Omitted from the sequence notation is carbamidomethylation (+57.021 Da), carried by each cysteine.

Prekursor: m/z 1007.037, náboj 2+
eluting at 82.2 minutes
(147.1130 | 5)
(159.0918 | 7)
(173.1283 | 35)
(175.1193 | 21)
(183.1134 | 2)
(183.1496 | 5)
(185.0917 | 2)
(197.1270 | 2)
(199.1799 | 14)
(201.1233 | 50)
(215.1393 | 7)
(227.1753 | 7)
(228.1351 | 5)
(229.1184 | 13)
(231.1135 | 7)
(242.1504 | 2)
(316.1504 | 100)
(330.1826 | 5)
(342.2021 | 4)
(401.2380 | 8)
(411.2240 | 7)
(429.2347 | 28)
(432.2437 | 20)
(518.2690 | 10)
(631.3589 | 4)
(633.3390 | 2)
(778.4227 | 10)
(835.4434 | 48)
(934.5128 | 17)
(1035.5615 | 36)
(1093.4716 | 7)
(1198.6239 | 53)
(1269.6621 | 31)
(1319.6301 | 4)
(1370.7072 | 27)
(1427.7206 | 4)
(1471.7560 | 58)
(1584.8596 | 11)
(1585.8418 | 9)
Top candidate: SIDLITTAYTVGFIQQSR (almost certain, 99%)
Modified residues: none | Formula: C90H145N23O29 | Monoisotopic mass: 2012.0579 Da | Share of listed intensity explained: 86% | Cleavages seen: 14 of 17 | Measured neutral mass: 2012.059 Da | Residues the ladder does not order: S1-I2, Q15-S17
Annotated peaks:
(147.1130 | 5) ?
(159.0918 | 7) ?
(173.1283 | 35) a2
(175.1193 | 21) y1
(183.1134 | 2) b2-H2O
(183.1496 | 5) ?
(185.0917 | 2) ?
(197.1270 | 2) int. IT-H2O
(199.1799 | 14) int. LI-CO
(201.1233 | 50) b2
(215.1393 | 7) int. IT
(227.1753 | 7) int. LI
(228.1351 | 5) ?
(229.1184 | 13) int. ID
(231.1135 | 7) ?
(242.1504 | 2) int. IQ
(316.1504 | 100) b3
(330.1826 | 5) ?
(342.2021 | 4) int. IDL
(401.2380 | 8) a4
(411.2240 | 7) b4-H2O
(429.2347 | 28) b4
(432.2437 | 20) ?
(518.2690 | 10) y4
(631.3589 | 4) y5
(633.3390 | 2) ?
(778.4227 | 10) y6
(835.4434 | 48) y7
(934.5128 | 17) y8
(1035.5615 | 36) y9
(1093.4716 | 7) ?
(1198.6239 | 53) y10
(1269.6621 | 31) y11
(1319.6301 | 4) ?
(1370.7072 | 27) y12
(1427.7206 | 4) ?
(1471.7560 | 58) y13
(1584.8596 | 11) ?
(1585.8418 | 9) ?

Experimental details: Organism(s): Arabidopsis thaliana. Peptides were generated by digestion with trypsin. Mass spectrometer used: Q Exactive.